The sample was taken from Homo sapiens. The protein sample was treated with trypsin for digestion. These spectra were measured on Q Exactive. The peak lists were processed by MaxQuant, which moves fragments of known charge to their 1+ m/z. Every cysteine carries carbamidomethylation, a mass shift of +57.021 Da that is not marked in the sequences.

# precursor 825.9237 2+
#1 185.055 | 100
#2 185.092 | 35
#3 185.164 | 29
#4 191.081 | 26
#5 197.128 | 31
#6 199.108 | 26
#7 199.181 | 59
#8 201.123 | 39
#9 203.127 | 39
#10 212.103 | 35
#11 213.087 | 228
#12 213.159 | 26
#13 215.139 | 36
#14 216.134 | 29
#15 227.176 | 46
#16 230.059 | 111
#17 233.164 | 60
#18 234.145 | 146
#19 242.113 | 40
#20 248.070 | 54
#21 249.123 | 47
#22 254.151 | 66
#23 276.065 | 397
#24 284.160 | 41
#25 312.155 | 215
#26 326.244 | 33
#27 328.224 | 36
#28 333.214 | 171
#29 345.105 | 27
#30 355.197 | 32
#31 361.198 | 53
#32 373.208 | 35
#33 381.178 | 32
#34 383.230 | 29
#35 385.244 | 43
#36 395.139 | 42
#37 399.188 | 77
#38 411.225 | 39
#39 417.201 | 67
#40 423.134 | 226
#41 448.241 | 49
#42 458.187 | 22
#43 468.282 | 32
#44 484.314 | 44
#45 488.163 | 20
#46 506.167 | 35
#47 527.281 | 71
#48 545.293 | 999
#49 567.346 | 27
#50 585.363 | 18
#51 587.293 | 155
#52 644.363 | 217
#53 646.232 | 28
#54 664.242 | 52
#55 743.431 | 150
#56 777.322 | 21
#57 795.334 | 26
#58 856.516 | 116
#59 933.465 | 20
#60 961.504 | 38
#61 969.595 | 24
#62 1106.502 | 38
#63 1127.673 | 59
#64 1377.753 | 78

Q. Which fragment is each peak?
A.
mz,ion
234.145,y2+ +SK
333.214,y3+ +V
448.241,y4+ +D
545.293,y5+ +P
644.363,y6+ +V
743.431,y7+ +V
856.516,y8+ +I
969.595,y9+ +L
1127.673,y11+ +GT
276.065,b2+ +CD
423.134,b3+ +F
795.334,b7+
216.134,y2-H2O+
527.281,y5-H2O+
506.167,b4-H2O+
664.242,b6-H2O+
777.322,b7-H2O+
248.070,a2+
395.139,a3+
185.092,int. PD-CO
185.164,int. IV-CO
197.128,int. VP
199.181,int. LI-CO
213.087,int. PD
213.159,int. IV
215.139,int. TL
227.176,int. LI
249.123,int. FT
312.155,int. VPD
326.244,int. LIV
328.224,int. TLI
373.208,int. TGTL
385.244,int. GTLI
399.188,int. PDVS
411.225,int. VVPD

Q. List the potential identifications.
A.
#1 CDFTGTLIVVPDVSK: 99%